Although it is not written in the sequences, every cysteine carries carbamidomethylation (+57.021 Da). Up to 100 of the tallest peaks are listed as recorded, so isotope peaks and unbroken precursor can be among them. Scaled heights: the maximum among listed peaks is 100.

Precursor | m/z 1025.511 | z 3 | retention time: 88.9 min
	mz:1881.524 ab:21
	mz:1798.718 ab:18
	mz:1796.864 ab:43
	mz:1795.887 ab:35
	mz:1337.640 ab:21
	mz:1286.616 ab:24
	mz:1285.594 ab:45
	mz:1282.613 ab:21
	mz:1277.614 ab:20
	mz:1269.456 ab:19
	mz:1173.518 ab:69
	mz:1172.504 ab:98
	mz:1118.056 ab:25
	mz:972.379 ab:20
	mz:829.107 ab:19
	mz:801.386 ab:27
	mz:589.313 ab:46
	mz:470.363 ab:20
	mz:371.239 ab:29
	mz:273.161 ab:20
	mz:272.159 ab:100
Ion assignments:
y3	371.24
y5	589.31
y7	801.39
y10	1172.50
y11	1285.59
y16	1795.89
b3	272.16
b3 iso1	273.16
Likeliest peptide: SLALQGADILCHPSNLVLPNCPDSMPVR, probability 90%
Calculated monoisotopic mass: 3073.5147 Da
Share of listed intensity explained: 54%
Bond coverage: 7 of 27
Source protein: Putative N-carbamoyl-D-amino acid hydrolase (NITMOv2_3595, A0A0K2GHA1)
Protein positions: 153-180

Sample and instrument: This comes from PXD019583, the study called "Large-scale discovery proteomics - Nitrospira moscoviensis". The sample was prepared from Nitrospira moscoviensis. Sample conditions: run type: fraction series; strain: M-1; genome: NZ_CP011801.1; material: cells; medium: NOB mineral salts medium with nitrite; setting: membrane bioreactor, steady state; extract: soluble protein fraction, high pH reversed-phase fractionated; fraction: high pH fraction 8. Proteins were cut into peptides with trypsin. The instrument used was Q Exactive.